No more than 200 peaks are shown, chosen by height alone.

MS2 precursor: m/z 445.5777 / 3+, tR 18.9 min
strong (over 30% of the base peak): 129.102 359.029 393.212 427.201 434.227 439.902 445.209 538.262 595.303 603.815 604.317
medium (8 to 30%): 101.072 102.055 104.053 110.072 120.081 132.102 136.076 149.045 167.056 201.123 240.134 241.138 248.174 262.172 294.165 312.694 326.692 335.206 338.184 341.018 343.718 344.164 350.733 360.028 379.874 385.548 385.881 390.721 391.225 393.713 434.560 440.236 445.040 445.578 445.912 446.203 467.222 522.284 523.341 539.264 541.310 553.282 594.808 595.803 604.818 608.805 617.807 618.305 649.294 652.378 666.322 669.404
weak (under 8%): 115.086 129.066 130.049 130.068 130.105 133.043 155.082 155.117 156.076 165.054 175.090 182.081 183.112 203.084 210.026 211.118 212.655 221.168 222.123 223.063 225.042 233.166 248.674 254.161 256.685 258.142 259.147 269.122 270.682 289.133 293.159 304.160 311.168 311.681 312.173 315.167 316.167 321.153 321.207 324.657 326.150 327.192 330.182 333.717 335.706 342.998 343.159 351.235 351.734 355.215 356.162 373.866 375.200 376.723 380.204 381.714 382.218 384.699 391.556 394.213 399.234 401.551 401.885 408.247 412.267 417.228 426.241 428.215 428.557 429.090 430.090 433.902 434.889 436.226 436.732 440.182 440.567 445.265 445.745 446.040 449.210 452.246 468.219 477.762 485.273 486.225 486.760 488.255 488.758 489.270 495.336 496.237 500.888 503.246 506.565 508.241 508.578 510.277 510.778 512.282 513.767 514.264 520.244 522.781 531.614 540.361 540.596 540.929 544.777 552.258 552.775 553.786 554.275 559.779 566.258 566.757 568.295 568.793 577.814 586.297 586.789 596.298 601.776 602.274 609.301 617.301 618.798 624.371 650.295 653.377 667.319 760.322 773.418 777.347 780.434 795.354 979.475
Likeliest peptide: KARLAEQAERY
P(correct): 99%
Modified residues: none
Calculated mass: 1333.7102 Da
Error: +0.8 ppm
Intensity explained: 36%
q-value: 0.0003
Protein's organism: Homo sapiens
Peptide ends: one end was not made by the enzyme
Order taken from the database: L4-A5
Peak labels:
| m/z | ion |
|---|---|
| 101.072 | imm(Q) |
| 102.055 | imm(E) |
| 136.076 | imm(Y) |
| 182.081 | y1+ |
| 183.112 | b2-NH3+ |
| 262.172 | b5-NH3++ |
| 270.682 | b5++ |
| 321.153 | y2-NH3+ |
| 324.657 | y5-H2O++ |
| 326.692 | b6-NH3++ |
| 327.192 | b6-NH3++ isotope |
| 335.206 | b6++ |
| 335.706 | b6++ isotope |
| 338.184 | y2+ |
| 390.721 | b7-NH3++ |
| 391.225 | b7-NH3++ isotope |
| 399.234 | b7++ |
| 412.267 | internal ARLA |
| 426.241 | b8-NH3++ |
| 439.902 | prec-NH3+++ |
| 440.236 | prec-NH3+++ isotope |
| 440.567 | prec-NH3+++ 2nd isotope |
| 445.578 | prec+++ |
| 445.912 | prec+++ isotope |
| 449.210 | y3-H2O+ |
| 467.222 | y3+ |
| 523.341 | b5-NH3+ |
| 538.262 | y4+ |
| 539.264 | y4+ isotope |
| 540.361 | b5+ |
| 559.779 | y9-NH3++ |
| 568.295 | y9++ |
| 568.793 | y9++ isotope |
| 594.808 | y10-H2O++ |
| 595.303 | y10-NH3++ |
| 595.803 | y10-NH3++ isotope |
| 603.815 | y10++ |
| 604.317 | y10++ isotope |
| 604.818 | y10++ 2nd isotope |
| 649.294 | y5-NH3+ |
| 650.295 | y5-NH3+ isotope |
| 652.378 | b6-NH3+ |
| 653.377 | b6-NH3+ isotope |
| 666.322 | y5+ |
| 667.319 | y5+ isotope |
| 669.404 | b6+ |
| 777.347 | y6-H2O+ |
| 780.434 | b7-NH3+ |
| 795.354 | y6+ |
| 979.475 | y8+ |

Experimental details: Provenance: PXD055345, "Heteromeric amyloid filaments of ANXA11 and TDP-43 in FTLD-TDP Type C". Sample species: Homo sapiens. Sarkosyl-insoluble filaments were extracted from cortex of individuals with FTLD-TDP Type C and analysed by chymotryptic peptide mass spectrometry. The aim was to identify the proteins that make up the filaments, including ANXA11 together with TDP-43. Runs are STAGE-tip peptide fractions from two individuals. Experimental condition: material: prefrontal cortex, sarkosyl-insoluble filament extract; clinical group: FTLD-TDP type C; extract: sarkosyl-insoluble, chymotrypsin digest; fraction: 2. The digestion used chymotrypsin. The spectra come from Q Exactive Plus, and fragmentation was by HCD.